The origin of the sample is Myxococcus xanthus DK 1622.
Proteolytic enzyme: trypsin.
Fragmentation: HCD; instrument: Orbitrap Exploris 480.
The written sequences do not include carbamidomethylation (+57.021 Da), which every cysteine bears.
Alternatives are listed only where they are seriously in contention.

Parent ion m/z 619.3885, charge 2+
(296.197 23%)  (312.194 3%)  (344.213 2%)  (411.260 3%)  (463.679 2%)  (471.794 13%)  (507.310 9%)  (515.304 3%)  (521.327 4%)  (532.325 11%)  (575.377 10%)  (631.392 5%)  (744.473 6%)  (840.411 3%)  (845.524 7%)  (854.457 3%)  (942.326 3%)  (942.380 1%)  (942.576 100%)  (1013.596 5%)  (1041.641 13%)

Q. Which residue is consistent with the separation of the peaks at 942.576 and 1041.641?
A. A residue mass of 99.068, that of valine (V), matches the observed gap of 99.065.

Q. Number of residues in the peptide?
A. 11 residues in total.

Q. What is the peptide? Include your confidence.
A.
1. PVVPTLVPLFR, 99%

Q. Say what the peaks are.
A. b3 296.197, int. PTL 312.194, int. VPTL 411.260, y8^2 471.794, y4-17 515.304, y9^2 521.327, y4 532.325, y5 631.392, y6 744.473, y7 845.524, y8 942.576, y9 1041.641

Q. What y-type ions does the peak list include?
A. y4, y5, y6, y7, y8 and y9.